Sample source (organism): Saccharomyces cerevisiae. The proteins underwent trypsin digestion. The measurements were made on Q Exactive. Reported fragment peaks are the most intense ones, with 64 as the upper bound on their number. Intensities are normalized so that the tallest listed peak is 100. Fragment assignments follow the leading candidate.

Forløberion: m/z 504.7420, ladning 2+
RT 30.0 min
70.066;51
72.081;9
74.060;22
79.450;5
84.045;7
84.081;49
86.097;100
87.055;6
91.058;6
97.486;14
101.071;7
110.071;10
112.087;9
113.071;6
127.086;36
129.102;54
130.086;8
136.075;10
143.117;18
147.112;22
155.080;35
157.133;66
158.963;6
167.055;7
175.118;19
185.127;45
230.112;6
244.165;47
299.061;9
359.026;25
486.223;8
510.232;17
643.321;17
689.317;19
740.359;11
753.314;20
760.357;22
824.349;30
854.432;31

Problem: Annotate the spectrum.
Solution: 175.12 (y_1 +R); 510.23 (y_4 +TM(ox)S); 753.31 (y_6 +NE); 824.35 (y_7 +A); 185.13 (b_2 +AL); 689.32 (y_6-CH4SO); 760.36 (y_7-CH4SO); 157.13 (a_2); 74.06 (immonium T); 84.05 (immonium E-H2O); 86.10 (immonium L/I); 87.06 (immonium N); 112.09 (immonium R-NH3)

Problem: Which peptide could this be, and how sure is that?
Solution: ALANETM(ox)SR
How sure: 0.98

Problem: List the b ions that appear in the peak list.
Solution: b2.

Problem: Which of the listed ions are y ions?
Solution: y1, y4, y6 and y7.

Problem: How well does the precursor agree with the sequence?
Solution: Using the theoretical m/z of 504.7426, one obtains an error of -1.1 ppm.

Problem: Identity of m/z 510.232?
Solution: For m/z 510.232, the assignment is y_4: the last 4 residues (TMSR), charge 1+.